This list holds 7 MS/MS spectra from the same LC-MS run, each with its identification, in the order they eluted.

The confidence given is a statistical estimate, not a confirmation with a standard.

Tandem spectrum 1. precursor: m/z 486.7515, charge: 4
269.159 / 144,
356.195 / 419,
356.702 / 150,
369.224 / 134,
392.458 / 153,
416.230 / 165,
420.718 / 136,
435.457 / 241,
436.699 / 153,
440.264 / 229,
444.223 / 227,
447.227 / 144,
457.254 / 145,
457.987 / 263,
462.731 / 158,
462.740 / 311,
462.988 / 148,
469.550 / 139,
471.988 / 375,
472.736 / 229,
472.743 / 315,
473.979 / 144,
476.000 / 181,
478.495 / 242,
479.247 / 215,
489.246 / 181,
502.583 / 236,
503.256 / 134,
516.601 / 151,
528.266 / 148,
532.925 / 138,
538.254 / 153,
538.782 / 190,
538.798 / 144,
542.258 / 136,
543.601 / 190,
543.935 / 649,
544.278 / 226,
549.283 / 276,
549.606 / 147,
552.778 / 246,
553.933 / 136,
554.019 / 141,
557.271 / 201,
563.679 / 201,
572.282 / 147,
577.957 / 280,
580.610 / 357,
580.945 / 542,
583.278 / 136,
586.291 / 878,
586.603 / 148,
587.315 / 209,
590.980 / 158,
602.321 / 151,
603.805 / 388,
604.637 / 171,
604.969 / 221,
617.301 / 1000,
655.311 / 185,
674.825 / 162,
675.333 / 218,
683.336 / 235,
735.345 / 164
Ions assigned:
- 617.301: b11++
- 356.195: y6++
- 549.283: y14+++
- 552.778: b10++
- 440.264: y4+
- 444.223: b4-H2O+
- 544.278: b10-NH3++
- 479.247: b9-H2O++
- 557.271: y10++
- 655.311: y12-NH3++
- 416.230: b7++
- 674.825: b12++
- 420.718: y7++
- 369.224: y3+
Candidates, best first:
#1 GLQYRGRGSEEDRAPRP, very likely
Elemental formula: C80H130N30O27 | Calculated mass: 1942.9722 Da | Error: +2.4 ppm | Stretches of unproven order: G1-Q3, Y4-R7, G8-E10, P15-P17

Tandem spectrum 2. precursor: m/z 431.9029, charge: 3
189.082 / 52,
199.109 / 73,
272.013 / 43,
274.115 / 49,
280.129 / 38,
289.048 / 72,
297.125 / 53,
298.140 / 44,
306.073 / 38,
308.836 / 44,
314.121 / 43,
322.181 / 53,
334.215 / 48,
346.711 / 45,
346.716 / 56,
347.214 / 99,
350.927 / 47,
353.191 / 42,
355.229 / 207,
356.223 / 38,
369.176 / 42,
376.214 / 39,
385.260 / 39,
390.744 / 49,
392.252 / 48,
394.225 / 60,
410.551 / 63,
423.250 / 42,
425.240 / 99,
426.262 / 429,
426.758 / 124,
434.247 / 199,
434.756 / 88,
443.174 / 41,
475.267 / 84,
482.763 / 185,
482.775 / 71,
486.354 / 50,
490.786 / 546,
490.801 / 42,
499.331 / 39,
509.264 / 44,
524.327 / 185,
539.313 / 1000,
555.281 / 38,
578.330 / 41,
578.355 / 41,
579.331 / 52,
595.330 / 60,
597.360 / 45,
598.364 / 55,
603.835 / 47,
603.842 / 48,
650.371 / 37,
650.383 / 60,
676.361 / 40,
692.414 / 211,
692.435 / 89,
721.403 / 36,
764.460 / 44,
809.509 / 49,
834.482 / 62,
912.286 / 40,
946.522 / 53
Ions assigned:
- 539.313: y10++
- 490.786: y9++
- 426.262: y8++
- 692.414: y6-NH3+
- 355.229: y6++
- 524.327: y4-NH3+
- 834.482: y8-NH3+
- 595.330: y11-NH3++
- 346.716: y6-NH3++
- 390.744: y7++
- 603.835: y11++
- 298.140: internal-PEA
- 369.176: internal-PEAA
- 443.174: b4+
- 578.355: internal-PAPRR
- 280.129: internal-PEA-H2O
Candidates, best first:
#1 SEPEAAPAPRRL, near certain
Elemental formula: C55H92N18O18 | Calculated mass: 1292.6837 Da | Error: +2.4 ppm | Stretches of unproven order: P7-L12

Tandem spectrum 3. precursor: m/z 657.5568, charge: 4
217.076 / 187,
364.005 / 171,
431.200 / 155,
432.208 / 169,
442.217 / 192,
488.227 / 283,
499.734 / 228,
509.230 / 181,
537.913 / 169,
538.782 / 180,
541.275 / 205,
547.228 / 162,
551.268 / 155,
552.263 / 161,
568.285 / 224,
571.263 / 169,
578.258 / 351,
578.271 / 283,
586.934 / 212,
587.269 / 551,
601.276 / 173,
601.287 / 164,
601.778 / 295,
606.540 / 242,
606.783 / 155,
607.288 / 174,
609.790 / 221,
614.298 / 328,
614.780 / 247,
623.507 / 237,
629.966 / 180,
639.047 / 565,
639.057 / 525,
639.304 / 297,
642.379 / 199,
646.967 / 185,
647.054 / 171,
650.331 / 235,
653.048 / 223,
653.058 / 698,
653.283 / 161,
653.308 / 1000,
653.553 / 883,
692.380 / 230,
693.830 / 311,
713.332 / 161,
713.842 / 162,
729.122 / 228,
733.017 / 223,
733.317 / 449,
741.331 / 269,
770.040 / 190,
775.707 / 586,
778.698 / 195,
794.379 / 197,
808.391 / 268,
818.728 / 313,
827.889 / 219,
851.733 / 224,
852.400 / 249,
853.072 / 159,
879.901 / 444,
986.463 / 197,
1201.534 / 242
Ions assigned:
- 653.308: prec-NH3++++
- 653.553: prec-NH3++++ isotope
- 653.058: prec-H2O++++
- 775.707: y20+++
- 733.317: y7+
- 879.901: y16++
- 578.258: b4+
- 614.298: y21++++
- 818.728: y21+++
- 693.830: y13++
- 488.227: y9++
- 741.331: b5+
- 808.391: b20+++
- 852.400: b6-NH3+
- 1201.534: y11+
- 499.734: b7++
- 733.017: y19+++
- 586.934: y16+++
- 770.040: b19+++
- 601.276: y11++
- 713.842: b11++
- 713.332: a5+
- 431.200: b3+
Candidates, best first:
#1 (ac)-MEKFYKENEGKPENKGRAEDEG, near certain
Elemental formula: C111H171N31O41S | Calculated mass: 2626.1969 Da | Error: +0.4 ppm | Stretches of unproven order: N8-E9, G10-K11, P12-E13, N14-K15, G16-E19, E21-G22

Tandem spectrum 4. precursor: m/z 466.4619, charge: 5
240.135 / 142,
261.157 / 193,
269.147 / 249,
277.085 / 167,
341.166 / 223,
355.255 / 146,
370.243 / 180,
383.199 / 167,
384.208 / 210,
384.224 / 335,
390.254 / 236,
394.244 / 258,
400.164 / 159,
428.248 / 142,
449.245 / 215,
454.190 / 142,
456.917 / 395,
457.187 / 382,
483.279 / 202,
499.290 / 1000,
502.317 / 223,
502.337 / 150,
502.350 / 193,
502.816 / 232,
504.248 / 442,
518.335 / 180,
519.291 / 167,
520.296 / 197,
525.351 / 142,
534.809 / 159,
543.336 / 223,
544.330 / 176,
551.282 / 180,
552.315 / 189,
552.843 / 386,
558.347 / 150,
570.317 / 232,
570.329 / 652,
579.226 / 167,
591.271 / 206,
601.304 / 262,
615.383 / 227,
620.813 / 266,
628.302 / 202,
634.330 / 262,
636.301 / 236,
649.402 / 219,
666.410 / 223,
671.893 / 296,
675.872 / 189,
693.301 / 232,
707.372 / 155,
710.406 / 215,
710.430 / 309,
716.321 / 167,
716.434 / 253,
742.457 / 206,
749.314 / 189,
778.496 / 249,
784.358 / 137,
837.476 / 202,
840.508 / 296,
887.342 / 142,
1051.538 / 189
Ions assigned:
- 499.290: b5+
- 570.329: b6+
- 552.843: y9++
- 778.496: y6+
- 502.816: y8++ isotope
- 502.317: y8++
- 261.157: y2+
- 552.315: b6-H2O+
- 370.243: b4+
- 518.335: internal-KIYL
- 544.330: y9-NH3++
- 502.337: y4+
Candidates, best first:
#1 AGLKEAPENWQTPKIYLKNK, very likely
Elemental formula: C107H170N28O30 | Calculated mass: 2327.2638 Da | Error: +4.0 ppm | Stretches of unproven order: A1-K4, P7-Q11, P13-K14, I15-Y16, L17-K18, N19-K20

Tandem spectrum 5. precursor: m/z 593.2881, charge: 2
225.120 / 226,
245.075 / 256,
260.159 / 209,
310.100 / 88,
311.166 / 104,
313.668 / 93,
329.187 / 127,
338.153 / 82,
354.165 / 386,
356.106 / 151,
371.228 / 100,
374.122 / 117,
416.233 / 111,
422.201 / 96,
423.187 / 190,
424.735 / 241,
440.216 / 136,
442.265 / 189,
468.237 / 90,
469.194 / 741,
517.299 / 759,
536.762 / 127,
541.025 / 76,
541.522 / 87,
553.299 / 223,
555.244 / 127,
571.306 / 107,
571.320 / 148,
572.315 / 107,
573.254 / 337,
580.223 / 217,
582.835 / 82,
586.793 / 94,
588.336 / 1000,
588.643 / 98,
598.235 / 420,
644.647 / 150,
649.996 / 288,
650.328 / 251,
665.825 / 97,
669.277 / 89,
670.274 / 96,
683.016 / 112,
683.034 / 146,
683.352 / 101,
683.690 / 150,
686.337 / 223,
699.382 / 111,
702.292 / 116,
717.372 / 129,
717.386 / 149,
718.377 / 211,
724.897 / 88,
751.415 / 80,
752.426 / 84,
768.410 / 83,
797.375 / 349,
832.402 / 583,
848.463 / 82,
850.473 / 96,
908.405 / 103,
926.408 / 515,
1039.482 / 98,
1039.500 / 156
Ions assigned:
- 588.336: y5+
- 517.299: y4+
- 469.194: b4+
- 832.402: y7+
- 926.408: b8+
- 598.235: b5+
- 354.165: b3+
- 797.375: b7+
- 245.075: internal-ED
- 225.120: b2+
- 580.223: b5-H2O+
- 260.159: y2+
- 442.265: internal-AKEL
- 1039.500: b9+
- 356.106: internal-EDE-H2O
- 717.372: y6+
- 374.122: internal-EDE
- 571.306: y5-NH3+
- 908.405: b8-H2O+
- 371.228: internal-KEL
- 669.277: b6+
Candidates, best first:
#1 (pyro)-QLEDEAKELQ, near certain
Elemental formula: C50H80N12O21 | Calculated mass: 1184.5561 Da | Error: +4.7 ppm | Stretches of unproven order: Q1-L2

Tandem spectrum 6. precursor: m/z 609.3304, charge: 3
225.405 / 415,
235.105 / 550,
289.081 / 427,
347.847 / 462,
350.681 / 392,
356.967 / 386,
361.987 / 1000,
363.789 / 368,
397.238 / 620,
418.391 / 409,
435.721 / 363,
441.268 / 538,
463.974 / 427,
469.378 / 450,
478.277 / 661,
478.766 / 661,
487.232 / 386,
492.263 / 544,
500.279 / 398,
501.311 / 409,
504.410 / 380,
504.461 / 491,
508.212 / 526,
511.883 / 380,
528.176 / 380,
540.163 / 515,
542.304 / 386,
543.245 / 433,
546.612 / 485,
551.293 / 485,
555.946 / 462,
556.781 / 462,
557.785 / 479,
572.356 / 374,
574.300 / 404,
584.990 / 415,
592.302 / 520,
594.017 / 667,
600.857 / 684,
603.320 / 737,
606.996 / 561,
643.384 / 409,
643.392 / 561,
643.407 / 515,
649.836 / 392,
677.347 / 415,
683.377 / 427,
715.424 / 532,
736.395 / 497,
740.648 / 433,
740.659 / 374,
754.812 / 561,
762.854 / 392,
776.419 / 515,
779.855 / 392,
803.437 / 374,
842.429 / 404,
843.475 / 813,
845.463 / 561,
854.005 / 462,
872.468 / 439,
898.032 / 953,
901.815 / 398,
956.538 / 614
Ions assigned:
- 843.475: y9+
- 603.320: prec-H2O+++
- 643.392: y7+
- 492.263: b7++
- 592.302: b9++
- 556.781: b8++
- 501.311: y5+
- 572.356: y6+
- 435.721: b6++
Candidates, best first:
#1 MRQKYYIEAAARGLVG, very likely
Elemental formula: C81H132N24O22S | Calculated mass: 1824.9669 Da | Error: +1.4 ppm | Stretches of unproven order: M1-Y6, R12-G16

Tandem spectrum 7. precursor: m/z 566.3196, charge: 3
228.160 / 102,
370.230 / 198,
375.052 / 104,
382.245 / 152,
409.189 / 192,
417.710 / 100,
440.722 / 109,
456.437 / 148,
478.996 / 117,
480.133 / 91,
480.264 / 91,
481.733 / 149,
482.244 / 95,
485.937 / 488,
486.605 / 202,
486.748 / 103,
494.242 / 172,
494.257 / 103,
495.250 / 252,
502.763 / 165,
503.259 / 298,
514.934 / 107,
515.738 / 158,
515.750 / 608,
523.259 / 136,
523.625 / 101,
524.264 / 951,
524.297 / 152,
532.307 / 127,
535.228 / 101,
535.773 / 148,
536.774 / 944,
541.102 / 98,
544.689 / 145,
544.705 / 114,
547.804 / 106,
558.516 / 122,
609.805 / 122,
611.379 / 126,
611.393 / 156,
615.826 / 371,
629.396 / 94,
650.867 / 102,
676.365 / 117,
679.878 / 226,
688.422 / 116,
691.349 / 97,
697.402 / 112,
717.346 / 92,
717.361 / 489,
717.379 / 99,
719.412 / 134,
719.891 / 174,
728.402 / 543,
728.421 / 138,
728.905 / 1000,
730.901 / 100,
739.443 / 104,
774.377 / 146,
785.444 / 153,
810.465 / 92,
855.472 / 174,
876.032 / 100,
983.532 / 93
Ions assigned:
- 728.402: y13++
- 485.937: y13+++
- 615.826: y11++
- 679.878: y12++
- 370.230: y7++
- 719.891: y13-NH3++
- 611.393: y5+
- 382.245: y3+
- 697.402: b7-H2O+
- 739.443: y7+
Candidates, best first:
#1 GALPKTFQDGATKLLH, very likely
Elemental formula: C77H125N21O22 | Calculated mass: 1695.9308 Da | Error: +3.6 ppm | Stretches of unproven order: G1-L3, T6-D9, G10-A11, T12-K13, L14-H16

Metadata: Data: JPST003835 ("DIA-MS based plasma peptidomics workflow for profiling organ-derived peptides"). The material is from Mus musculus. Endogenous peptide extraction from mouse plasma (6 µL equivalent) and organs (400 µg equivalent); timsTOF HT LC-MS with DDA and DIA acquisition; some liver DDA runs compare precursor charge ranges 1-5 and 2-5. Sample details: material: cerebellum; extract: endogenous peptide extract. No protease was used to prepare these peptides. Mass spectrometer: timsTOF HT.